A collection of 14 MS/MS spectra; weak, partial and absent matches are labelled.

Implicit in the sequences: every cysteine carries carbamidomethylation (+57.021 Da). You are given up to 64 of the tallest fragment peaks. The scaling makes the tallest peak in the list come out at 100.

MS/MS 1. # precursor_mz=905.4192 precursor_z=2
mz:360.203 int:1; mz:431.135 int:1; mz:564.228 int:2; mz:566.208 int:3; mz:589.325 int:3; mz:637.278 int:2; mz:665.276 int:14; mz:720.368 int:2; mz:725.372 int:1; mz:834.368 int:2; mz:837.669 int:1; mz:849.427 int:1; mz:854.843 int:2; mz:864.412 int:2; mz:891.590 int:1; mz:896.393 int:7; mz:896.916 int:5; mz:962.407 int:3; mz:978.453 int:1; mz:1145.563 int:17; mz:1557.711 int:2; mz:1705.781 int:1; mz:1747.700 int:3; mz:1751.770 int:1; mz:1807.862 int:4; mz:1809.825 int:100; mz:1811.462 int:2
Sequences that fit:
1. AYVDDTPAEQMK(+86.04)AER (confidence 0.40)
Annotation: 564.228 is b5, 589.325 is y4, 637.278 is a6, 665.276 is b6, 720.368 is y5, 962.407 is b9, 1145.563 is y9, 1557.711 is y13-H2O, 1809.825 is p

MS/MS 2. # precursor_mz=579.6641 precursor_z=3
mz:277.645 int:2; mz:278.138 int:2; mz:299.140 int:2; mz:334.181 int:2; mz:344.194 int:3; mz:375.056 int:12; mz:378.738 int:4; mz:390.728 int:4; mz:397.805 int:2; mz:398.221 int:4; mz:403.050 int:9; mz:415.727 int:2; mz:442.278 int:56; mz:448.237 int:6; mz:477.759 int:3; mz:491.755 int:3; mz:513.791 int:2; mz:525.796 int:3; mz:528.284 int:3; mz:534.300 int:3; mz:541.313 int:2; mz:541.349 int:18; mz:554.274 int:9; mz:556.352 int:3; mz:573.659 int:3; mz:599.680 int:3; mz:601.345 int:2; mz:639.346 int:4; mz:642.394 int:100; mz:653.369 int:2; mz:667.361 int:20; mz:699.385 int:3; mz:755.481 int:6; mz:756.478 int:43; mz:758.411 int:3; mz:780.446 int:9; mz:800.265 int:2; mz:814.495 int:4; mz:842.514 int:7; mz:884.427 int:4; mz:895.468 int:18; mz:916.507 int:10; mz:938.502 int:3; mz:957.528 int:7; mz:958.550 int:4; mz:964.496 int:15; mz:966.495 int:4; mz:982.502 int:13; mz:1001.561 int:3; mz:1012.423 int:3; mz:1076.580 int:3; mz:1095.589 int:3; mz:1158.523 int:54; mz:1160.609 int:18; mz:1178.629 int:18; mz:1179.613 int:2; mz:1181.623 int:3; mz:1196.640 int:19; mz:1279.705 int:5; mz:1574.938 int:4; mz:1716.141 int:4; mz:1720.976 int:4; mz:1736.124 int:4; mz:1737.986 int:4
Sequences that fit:
1. HMAK(+86.04)LLDSITVPVAR (confidence 0.90)
Backbone bonds with an ion: 8 of 14 | From protein: AP-3 complex subunit beta-1 (Ap3b1, Q9Z1T1) | Protein's organism: Mus musculus
Annotation: 277.645 is b4++, 334.181 is b5++, 390.728 is b6++, 442.278 is y4, 448.237 is b7++, 491.755 is b8++, 541.349 is y5, 554.274 is b4, 573.659 is p-H2O+++, 639.346 is b11-H2O++, 642.394 is y6, 667.361 is b5, 755.481 is y7, 780.446 is b6, 842.514 is y8, 895.468 is b7, 957.528 is y9, 964.496 is b8-H2O, 982.502 is b8, 1095.589 is b9, 1178.629 is b10-H2O, 1179.613 is b10-NH3, 1196.640 is b10

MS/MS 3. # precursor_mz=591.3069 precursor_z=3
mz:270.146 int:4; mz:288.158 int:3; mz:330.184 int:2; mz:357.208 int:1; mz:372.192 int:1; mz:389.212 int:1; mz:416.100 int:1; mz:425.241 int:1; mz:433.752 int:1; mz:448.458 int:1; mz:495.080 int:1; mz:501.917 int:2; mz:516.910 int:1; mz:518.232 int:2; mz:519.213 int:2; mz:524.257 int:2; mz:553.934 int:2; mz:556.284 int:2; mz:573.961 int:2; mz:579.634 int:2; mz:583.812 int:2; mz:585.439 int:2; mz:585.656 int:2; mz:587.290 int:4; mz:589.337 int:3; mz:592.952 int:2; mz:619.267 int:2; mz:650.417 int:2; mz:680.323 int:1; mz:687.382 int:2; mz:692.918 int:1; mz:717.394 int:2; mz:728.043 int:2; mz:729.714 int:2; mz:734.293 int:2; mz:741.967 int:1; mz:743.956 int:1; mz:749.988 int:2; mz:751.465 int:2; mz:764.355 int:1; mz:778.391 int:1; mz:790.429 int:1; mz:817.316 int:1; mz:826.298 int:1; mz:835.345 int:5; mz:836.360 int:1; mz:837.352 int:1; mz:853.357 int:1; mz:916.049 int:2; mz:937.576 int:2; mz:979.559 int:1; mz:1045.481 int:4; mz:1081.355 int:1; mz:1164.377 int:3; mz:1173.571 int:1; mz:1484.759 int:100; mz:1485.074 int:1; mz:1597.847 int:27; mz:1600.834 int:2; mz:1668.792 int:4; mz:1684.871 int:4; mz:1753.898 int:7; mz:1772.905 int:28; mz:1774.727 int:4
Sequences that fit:
1. SSLPK(+86.04)KPITDDDVDR (confidence 0.90)
Backbone bonds with an ion: 9 of 14 | From protein: Coatomer subunit beta (Copb1, Q9JIF7) | Protein's organism: Mus musculus
Annotation: 270.146 is b3-H2O, 288.158 is b3, 372.192 is y3-NH3, 389.212 is y3, 587.290 is y10++, 619.267 is y5, 734.293 is y6, 790.429 is y13-H2O++, 835.345 is y7, 937.576 is b8, 1045.481 is y9, 1173.571 is y10, 1484.759 is y12, 1597.847 is y13, 1684.871 is y14

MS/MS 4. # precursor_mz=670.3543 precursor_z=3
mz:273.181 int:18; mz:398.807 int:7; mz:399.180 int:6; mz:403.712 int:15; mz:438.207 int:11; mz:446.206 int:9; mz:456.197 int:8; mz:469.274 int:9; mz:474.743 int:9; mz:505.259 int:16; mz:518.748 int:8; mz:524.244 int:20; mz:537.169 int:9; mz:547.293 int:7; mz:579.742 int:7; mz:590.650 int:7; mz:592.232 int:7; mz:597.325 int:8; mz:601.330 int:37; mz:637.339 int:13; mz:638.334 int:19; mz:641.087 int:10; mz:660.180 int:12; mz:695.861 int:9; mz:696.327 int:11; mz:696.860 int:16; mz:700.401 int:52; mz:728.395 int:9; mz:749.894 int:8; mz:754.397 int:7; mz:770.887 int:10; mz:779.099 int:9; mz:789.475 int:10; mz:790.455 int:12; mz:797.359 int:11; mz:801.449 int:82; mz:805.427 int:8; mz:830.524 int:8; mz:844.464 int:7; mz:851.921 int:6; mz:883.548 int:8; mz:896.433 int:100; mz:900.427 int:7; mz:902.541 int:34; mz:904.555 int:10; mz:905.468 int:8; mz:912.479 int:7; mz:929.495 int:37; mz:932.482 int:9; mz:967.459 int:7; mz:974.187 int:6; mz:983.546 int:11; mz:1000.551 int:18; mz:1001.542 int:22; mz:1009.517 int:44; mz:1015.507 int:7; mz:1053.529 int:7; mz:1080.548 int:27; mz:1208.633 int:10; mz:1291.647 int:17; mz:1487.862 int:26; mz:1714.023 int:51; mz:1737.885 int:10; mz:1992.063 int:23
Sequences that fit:
1. SLHDALCVLAQTVK(+86.04)DPR (confidence 0.90)
Backbone bonds with an ion: 10 of 16 | From protein: T-complex protein 1 subunit beta (Cct2, P80314) | Protein's organism: Mus musculus
Annotation: 399.180 is b7++, 505.259 is b9++, 524.244 is b5, 601.330 is y4, 637.339 is b6, 695.861 is b13-H2O++, 700.401 is y5, 797.359 is b7, 801.449 is y6, 896.433 is b8, 912.479 is y7-NH3, 929.495 is y7, 1000.551 is y8, 1009.517 is b9, 1080.548 is b10, 1208.633 is b11, 1291.647 is b12-H2O, 1737.885 is b15

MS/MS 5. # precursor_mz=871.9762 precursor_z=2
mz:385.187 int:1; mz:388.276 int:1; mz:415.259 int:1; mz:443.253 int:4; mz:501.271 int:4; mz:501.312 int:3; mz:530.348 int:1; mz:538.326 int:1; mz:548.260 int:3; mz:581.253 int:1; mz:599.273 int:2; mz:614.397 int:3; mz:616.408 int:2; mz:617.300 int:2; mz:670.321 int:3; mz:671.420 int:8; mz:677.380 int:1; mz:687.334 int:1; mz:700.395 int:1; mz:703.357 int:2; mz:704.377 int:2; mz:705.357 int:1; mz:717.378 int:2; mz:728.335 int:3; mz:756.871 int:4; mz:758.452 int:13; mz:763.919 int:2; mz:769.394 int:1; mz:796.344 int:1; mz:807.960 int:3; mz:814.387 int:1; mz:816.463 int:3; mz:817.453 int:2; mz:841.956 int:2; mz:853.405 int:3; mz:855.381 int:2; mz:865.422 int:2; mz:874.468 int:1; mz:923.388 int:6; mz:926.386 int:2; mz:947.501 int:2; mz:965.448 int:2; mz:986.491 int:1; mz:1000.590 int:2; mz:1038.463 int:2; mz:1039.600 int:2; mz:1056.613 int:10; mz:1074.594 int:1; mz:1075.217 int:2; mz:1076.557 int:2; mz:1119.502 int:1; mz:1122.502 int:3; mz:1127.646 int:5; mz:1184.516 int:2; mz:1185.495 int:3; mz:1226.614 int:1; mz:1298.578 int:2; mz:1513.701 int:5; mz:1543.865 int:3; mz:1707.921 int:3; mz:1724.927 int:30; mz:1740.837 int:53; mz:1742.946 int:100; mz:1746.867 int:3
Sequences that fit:
1. QATK(+72.02)DAGQISGLNVLR (confidence 0.75)
Annotation: 501.271 is b4, 501.312 is y4, 599.273 is b5-NH3, 614.397 is y5, 670.321 is b13-NH3++, 671.420 is y6, 687.334 is b6, 758.452 is y7, 763.919 is y14-NH3++, 807.960 is y15++, 855.381 is b8-NH3, 1039.600 is y10-NH3, 1056.613 is y10, 1127.646 is y11, 1543.865 is y14, 1742.946 is p

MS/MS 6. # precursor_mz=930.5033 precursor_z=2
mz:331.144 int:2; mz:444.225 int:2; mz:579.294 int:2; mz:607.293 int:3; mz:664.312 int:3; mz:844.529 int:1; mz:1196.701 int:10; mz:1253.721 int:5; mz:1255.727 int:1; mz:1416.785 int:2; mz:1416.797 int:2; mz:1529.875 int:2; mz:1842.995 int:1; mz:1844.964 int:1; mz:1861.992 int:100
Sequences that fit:
1. GCLLYGPPGTGK(+86.04)TLLAR (confidence 0.35)
Annotation: 331.144 is b3, 444.225 is b4, 579.294 is a5, 607.293 is b5, 664.312 is b6, 844.529 is y7, 1196.701 is y11, 1253.721 is y12, 1416.785 is y13, 1529.875 is y14

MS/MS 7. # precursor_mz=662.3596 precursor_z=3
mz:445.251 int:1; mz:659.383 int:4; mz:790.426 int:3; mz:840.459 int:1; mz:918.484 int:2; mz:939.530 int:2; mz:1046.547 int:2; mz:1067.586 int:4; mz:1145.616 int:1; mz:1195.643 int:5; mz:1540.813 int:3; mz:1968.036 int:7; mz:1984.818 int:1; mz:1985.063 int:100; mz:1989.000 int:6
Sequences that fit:
1. RKPDTIEVQQMK(+86.04)AQAR (confidence 0.40)
Annotation: 445.251 is y4, 659.383 is y5, 790.426 is y6, 840.459 is b7, 918.484 is y7, 939.530 is b8, 1046.547 is y8, 1067.586 is b9, 1145.616 is y9, 1195.643 is b10, 1540.813 is b12, 1985.063 is p

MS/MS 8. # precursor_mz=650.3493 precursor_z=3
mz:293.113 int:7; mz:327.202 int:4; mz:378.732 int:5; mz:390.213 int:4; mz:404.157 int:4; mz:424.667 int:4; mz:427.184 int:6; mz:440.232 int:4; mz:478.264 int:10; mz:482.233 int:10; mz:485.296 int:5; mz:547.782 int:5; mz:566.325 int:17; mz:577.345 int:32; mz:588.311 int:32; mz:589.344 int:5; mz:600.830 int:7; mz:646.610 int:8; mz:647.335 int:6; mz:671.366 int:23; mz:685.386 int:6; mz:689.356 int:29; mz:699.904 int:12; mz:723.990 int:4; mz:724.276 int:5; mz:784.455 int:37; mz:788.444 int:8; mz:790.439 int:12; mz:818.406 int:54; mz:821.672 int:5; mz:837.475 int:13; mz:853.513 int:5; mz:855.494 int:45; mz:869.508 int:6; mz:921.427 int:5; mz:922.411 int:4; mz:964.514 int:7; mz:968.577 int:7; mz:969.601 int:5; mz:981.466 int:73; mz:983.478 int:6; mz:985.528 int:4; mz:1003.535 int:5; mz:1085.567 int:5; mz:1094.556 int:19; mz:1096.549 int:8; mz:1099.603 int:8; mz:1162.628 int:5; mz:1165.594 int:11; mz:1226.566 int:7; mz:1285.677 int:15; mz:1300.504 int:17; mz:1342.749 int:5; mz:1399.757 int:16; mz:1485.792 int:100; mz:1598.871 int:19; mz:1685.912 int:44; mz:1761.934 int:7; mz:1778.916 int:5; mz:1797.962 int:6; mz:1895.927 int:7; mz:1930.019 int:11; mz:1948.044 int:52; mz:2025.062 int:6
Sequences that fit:
1. VANATK(+86.04)IALYETPTGWK (confidence 0.85)
Backbone bonds with an ion: 9 of 16 | From protein: Phosphoglucomutase-1 (Pgm1, Q9D0F9) | Protein's organism: Mus musculus
Annotation: 293.113 is internal YE, 390.213 is y3, 482.233 is y8-H2O++, 547.782 is y9++, 566.325 is b10++, 588.311 is y5, 671.366 is b6, 689.356 is y6, 784.455 is b7, 818.406 is y7, 837.475 is b8-H2O, 855.494 is b8, 968.577 is b9, 981.466 is y8, 1094.556 is y9, 1165.594 is y10, 1598.871 is b15-H2O, 1761.934 is y15-NH3, 1778.916 is y15

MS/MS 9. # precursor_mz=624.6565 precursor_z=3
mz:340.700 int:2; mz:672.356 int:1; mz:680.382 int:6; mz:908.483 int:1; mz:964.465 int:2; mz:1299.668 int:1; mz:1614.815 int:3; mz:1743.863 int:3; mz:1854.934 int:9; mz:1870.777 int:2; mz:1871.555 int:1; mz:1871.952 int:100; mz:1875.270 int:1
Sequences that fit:
1. KESLDVYELDPK(+86.04)HGR (confidence 0.35)
Annotation: 340.700 is y5++, 672.356 is b6, 680.382 is y5, 908.483 is y7, 964.465 is b8, 1299.668 is y10, 1614.815 is y13, 1743.863 is y14, 1871.952 is p

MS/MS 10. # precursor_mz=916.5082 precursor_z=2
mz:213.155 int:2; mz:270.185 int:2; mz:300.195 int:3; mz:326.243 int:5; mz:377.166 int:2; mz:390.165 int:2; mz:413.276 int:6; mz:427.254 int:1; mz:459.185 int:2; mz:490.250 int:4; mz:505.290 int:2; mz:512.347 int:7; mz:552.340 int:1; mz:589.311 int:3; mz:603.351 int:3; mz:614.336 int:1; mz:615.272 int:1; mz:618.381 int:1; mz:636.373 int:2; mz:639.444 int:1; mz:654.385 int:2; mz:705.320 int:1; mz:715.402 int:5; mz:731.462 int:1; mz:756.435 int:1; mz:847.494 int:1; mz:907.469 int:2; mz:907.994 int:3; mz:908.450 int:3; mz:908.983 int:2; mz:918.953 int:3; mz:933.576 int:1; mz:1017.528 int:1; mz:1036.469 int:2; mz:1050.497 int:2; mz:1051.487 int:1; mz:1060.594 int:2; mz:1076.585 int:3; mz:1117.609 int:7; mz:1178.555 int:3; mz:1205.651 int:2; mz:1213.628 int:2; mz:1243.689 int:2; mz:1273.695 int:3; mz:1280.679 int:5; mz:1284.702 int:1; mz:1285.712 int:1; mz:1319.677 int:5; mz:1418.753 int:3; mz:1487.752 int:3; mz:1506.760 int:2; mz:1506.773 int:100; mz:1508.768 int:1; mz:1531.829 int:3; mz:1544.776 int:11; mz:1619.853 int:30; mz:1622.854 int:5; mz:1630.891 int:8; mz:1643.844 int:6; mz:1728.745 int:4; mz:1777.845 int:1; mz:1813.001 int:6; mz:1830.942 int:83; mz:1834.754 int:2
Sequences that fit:
1. VLLPEYGGTK(+86.04)VVLDDK (confidence 0.90)
Backbone bonds with an ion: 8 of 15
Annotation: 326.243 is b3, 377.166 is y3, 390.165 is internal PEY, 413.276 is internal K(+86.04)VV, 427.254 is internal VVLD, 490.250 is y4, 552.340 is b5, 589.311 is y5, 715.402 is b6, 907.994 is p-NH3++, 1060.594 is y9, 1117.609 is y10, 1243.689 is b11, 1280.679 is y11, 1506.773 is y13, 1619.853 is y14

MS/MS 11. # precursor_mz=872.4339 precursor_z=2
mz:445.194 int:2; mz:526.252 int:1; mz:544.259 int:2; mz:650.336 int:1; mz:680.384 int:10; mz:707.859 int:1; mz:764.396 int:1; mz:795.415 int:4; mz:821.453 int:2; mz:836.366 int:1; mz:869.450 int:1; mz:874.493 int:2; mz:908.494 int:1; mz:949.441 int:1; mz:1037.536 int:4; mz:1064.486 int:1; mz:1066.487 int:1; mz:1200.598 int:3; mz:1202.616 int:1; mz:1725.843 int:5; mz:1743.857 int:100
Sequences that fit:
1. ESLDVYELDPK(+86.04)HGR (confidence 0.80)
Annotation: 445.194 is b4, 526.252 is b5-H2O, 544.259 is b5, 650.336 is y10++, 680.384 is y5, 707.859 is y11++, 764.396 is y12++, 795.415 is y6, 836.366 is b7, 908.494 is y7, 949.441 is b8, 1037.536 is y8, 1064.486 is b9, 1200.598 is y9, 1743.857 is p

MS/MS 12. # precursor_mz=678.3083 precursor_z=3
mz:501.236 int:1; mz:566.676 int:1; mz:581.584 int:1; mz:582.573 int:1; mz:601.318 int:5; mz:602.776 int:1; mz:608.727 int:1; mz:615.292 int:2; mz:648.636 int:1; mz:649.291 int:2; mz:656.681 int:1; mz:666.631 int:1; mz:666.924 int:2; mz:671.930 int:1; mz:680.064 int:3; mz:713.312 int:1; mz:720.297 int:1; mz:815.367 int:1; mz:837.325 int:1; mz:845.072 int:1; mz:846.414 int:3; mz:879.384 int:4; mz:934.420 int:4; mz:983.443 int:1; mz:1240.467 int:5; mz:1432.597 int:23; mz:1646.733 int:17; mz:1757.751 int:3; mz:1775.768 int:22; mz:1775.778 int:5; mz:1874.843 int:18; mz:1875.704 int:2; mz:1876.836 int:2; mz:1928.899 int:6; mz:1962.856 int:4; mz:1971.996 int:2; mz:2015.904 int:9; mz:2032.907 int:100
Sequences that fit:
1. ASVEK(+86.04)GDYYEAHQMYR (confidence 0.40)
Annotation: 601.318 is b5, 879.384 is y13-H2O++, 934.420 is y7, 1432.597 is y11, 1646.733 is y12, 1757.751 is y13-H2O, 1775.768 is y13, 1874.843 is y14, 2032.907 is p

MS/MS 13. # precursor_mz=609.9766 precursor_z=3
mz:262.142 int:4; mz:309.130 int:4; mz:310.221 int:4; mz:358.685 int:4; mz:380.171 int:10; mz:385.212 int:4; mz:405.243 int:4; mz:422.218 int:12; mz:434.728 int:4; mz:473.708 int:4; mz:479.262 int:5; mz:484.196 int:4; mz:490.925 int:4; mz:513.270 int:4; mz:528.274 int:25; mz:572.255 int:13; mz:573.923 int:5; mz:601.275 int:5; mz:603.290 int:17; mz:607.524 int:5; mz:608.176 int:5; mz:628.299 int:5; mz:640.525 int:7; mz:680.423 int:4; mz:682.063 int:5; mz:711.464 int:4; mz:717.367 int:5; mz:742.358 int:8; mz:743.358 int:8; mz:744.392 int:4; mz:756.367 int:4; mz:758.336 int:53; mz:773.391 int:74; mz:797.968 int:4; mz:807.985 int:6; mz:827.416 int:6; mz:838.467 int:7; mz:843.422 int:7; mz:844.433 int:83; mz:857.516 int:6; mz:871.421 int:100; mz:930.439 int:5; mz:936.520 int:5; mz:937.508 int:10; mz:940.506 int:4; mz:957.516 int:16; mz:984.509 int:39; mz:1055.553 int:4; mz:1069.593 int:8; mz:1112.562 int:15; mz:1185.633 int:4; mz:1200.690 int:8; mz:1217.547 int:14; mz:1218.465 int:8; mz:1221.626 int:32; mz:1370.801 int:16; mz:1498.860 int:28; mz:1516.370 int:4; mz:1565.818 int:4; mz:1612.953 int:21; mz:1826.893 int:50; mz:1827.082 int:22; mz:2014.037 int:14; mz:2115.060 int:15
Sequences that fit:
1. RHDYWLLAGIINHGY (confidence 0.90)
Backbone bonds with an ion: 7 of 14 | From protein: Chromodomain-helicase-DNA-binding protein 4 (Chd4, Q6PDQ2) | Protein's organism: Mus musculus
Annotation: 309.130 is internal NHG, 358.685 is y6++, 422.218 is internal INHG, 479.262 is y9++, 528.274 is b8++, 572.255 is b4, 603.290 is y5, 756.367 is y7-NH3, 758.336 is b5, 773.391 is y7, 827.416 is y8-NH3, 843.422 is a6, 844.433 is y8, 871.421 is b6, 957.516 is y9, 984.509 is b7, 1055.553 is b8, 1112.562 is b9

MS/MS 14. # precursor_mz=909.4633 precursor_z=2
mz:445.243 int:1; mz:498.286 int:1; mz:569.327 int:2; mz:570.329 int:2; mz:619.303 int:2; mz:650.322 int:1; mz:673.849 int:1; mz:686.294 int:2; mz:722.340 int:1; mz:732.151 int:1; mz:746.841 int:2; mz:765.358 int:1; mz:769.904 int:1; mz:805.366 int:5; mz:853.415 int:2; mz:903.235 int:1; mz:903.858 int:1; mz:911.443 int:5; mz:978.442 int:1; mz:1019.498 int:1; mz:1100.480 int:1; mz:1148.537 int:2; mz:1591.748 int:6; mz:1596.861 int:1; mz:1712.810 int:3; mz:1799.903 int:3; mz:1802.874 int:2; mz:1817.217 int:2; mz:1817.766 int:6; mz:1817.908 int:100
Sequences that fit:
1. IIVGDATEK(+86.04)GEAQDASK (confidence 0.40)
Annotation: 498.286 is b5, 569.327 is b6, 619.303 is y6, 746.841 is y14++, 805.366 is y8, 1019.498 is y9, 1148.537 is y10, 1591.748 is y15, 1817.908 is p

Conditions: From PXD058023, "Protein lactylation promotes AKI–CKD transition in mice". The sample was prepared from Mus musculus. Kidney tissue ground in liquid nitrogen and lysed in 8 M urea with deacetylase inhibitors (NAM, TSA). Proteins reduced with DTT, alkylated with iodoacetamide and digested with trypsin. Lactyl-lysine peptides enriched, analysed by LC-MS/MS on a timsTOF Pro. enzyme=trypsin. Acquisition instrument: timsTOF Pro. These are deconvoluted peaks, so an ion of higher charge, the precursor included, can appear at its 1+ m/z.